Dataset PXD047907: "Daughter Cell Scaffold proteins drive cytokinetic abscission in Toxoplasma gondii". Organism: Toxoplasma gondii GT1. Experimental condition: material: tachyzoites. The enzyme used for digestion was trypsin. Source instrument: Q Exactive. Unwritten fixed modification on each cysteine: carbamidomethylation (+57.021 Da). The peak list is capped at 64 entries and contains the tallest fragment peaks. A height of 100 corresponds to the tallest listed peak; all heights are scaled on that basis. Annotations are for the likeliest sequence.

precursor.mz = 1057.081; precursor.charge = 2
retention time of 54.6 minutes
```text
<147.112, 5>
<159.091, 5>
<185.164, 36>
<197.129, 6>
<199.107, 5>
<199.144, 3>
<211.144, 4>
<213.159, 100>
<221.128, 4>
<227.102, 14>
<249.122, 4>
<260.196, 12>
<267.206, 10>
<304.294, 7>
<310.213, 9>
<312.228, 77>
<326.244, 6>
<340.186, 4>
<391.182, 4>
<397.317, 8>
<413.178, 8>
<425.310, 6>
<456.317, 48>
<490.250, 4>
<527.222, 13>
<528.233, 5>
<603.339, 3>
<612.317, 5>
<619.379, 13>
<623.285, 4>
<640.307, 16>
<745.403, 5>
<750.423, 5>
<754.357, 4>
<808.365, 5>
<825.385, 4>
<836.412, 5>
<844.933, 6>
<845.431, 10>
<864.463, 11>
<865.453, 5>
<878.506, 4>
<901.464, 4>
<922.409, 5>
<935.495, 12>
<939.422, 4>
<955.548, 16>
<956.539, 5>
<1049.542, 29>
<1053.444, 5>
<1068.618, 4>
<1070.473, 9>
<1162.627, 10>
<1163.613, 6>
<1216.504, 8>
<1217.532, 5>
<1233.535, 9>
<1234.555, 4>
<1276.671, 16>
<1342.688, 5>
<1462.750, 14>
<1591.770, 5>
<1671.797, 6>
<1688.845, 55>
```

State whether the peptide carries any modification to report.
Modifications to report: none.

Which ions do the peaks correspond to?
y1 at 147.112, y2 at 260.196, y4 at 456.317, y5 at 619.379, y6 at 750.423, y7 at 864.463, y8 at 935.495, y9 at 1049.542, y10 at 1162.627, y11 at 1276.671, y12 at 1462.750, y14 at 1688.845, y14 2+ at 844.933, y15 2+ at 901.464, b2 at 213.159, b3 at 312.228, b4 at 425.310, y14-NH3 2+ at 836.412, a2 at 185.164, a4 at 397.317, internal PV at 197.129, internal PE-CO at 199.107, internal VV at 199.144, internal LP at 211.144, internal PE at 227.102, internal VLP at 310.213, internal LPE at 340.186, internal PEW at 413.178, internal PEWN at 527.222, internal PEWNI at 640.307, Imm-W at 159.091, y14 2+ iso1 at 845.431

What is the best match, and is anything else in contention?
LVVLPEWNINANMYPVLK, almost certain, 99%

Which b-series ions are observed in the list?
b2, b3 and b4.

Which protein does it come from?
Tryptophan--tRNA ligase, cytoplasmic (TGGT1_288360, A0A125YPX8), residues 191 to 208.

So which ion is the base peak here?
The m/z 213.159 peak is b2, meaning the first 2 residues (LV), charge 1+.

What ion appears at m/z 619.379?
The m/z 619.379 peak is y5, meaning the last 5 residues (YPVLK), charge 1+.